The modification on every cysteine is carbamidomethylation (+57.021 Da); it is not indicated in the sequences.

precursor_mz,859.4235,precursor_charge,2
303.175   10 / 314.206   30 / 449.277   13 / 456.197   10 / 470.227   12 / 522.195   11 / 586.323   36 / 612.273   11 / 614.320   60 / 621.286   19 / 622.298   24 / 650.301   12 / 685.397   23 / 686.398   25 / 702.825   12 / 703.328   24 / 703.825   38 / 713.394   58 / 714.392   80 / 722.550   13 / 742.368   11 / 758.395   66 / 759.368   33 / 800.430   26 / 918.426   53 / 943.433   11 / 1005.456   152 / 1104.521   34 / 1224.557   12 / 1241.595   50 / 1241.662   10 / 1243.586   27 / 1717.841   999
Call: TVLYHVSCPVMQAGR
ID confidence: 0.99
Modified residues: only the fixed ones
Chemical formula: C74H120N22O21S2
Calculated monoisotopic mass: 1716.8440 Da
Bond coverage: 8 of 14
Protein match: Zona pellucida sperm-binding protein 2 (ZP2, Q9BH10)
Location: 127-141
Protein's organism: Bos taurus
Observed mass: 1716.832 Da
Fragment assignments:
- 303.175: y3
- 314.206: b3
- 614.320: b5
- 621.286: y11++
- 685.397: a6
- 702.825: y12++
- 713.394: b6
- 758.395: y7
- 759.368: y13++
- 800.430: b7
- 918.426: y8
- 1005.456: y9
- 1104.521: y10
- 1224.557: y11-NH3
- 1241.595: y11
- 1717.841: parent

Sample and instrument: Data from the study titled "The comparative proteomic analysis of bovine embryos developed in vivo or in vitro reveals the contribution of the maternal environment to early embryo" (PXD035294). The specimen is from Bos taurus. The sample: material: pool of 4 embryos; time: 4-6 cell stage. Proteolysis was carried out with trypsin. Instrument | timsTOF.